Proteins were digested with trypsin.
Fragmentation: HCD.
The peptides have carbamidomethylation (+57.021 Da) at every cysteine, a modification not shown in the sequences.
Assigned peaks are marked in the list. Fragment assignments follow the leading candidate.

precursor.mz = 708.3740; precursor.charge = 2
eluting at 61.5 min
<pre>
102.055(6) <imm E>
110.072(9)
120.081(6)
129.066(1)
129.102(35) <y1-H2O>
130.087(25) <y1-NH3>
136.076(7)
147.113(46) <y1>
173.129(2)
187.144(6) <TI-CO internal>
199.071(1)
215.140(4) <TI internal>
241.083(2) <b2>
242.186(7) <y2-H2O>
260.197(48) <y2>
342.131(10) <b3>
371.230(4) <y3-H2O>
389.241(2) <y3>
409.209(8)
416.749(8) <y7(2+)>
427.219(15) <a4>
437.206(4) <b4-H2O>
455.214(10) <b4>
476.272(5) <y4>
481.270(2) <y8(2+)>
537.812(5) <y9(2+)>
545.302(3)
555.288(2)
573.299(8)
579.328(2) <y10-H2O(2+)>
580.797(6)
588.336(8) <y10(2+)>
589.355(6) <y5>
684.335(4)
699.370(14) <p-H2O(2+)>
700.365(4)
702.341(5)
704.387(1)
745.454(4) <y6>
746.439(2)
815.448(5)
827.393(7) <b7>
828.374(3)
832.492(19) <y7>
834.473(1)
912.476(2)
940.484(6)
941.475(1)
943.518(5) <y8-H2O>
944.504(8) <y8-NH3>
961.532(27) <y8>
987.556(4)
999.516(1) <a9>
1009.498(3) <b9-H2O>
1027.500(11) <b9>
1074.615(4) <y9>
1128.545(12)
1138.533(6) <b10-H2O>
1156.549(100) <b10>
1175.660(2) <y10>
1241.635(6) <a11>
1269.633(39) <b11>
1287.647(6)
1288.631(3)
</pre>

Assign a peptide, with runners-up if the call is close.
- [Gln->pyro-Glu]-QETIESRLSELK: 99%

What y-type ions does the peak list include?
y1, y2, y3, y4, y5, y6, y7, y8, y9 and y10.

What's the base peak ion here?
Ion: b10. m/z: 1156.549. Corresponds to the first 10 residues (QETIESRLSE), charge 1+.

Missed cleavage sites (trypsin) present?
No cut occurred after R7, so the count is 1.

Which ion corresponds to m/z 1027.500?
It is b9 at m/z 1027.500: the first 9 residues (QETIESRLS), charge 1+.